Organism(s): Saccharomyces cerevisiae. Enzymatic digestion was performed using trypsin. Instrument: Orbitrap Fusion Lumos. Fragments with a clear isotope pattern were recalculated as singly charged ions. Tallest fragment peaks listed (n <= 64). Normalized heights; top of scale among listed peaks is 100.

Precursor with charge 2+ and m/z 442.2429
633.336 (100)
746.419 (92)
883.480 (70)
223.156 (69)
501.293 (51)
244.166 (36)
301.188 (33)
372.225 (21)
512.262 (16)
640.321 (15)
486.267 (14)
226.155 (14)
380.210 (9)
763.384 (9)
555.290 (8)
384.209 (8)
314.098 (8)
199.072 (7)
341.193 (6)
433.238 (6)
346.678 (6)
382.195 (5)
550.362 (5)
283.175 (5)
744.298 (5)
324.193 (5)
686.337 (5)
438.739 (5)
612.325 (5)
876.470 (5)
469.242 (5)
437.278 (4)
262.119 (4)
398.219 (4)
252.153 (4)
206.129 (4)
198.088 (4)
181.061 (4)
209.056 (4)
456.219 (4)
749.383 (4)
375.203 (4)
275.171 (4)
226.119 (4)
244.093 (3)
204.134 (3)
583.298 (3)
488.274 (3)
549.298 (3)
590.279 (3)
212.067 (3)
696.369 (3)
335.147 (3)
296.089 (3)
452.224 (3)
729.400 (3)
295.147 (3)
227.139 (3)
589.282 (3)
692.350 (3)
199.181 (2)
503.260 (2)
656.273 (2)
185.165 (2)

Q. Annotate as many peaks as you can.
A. 633.34 y6+, 746.42 y7+, 883.48 precursor+, 223.16 a2+, 244.17 y2+, 301.19 y3+, 372.23 y4+, 512.26 b4+, 640.32 b6+, 486.27 y5+, 226.16 y2-H2O+, 380.21 b3-H2O+, 433.24 precursor-H2O++, 283.18 y3-H2O+, 612.33 a6+, 469.24 y5-NH3+, 262.12 int FN, 398.22 b3+, 375.20 int LFN, 226.12 int AGP, 583.30 b5+, 729.40 y7-NH3+, 227.14 y2-NH3+

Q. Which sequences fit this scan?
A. {"HLFNAGPK": "very strong"}

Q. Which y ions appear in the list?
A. y2, y3, y4, y5, y6 and y7.

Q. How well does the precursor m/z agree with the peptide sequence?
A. From the calculated m/z, 442.2429, an error of +0.1 ppm follows.

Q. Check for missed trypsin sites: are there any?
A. The peptide contains none.

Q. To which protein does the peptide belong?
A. U3 small nucleolar ribonucleoprotein protein IMP4 (IMP4, P53941), residues 208 to 215.